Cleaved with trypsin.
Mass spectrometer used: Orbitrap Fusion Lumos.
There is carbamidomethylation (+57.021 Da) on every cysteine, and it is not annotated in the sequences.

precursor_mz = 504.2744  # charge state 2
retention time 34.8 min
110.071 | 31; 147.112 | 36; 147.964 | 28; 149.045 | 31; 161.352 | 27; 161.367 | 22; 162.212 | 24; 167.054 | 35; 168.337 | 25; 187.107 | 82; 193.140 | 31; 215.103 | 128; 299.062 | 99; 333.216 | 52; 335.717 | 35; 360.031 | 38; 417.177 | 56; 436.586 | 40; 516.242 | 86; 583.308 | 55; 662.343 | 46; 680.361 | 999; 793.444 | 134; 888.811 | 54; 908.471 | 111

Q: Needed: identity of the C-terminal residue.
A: Lysine (K)

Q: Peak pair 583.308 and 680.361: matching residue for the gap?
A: Gap of 97.053 observed, consistent with residue mass 97.053 for proline (P).

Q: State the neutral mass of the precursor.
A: 1006.534 Da, which is the difference m/z − 1.00728 multiplied by 2.

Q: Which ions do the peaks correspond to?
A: y1 at 147.11, y3 at 333.22, y5 at 583.31, y6 at 680.36, y7 at 793.44, y8 at 908.47, b2 at 215.10, a2 at 187.11

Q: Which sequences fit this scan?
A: VDIPSYSVK (secure, 99%)

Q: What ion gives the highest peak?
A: The peak at m/z 680.361 belongs to y6, i.e. the last 6 residues (PSYSVK), charge 1+.

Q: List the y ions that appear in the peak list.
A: y1, y3, y5, y6, y7 and y8.

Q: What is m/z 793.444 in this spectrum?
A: The peak at m/z 793.444 is assigned to y7, which represents the last 7 residues (IPSYSVK), charge 1+.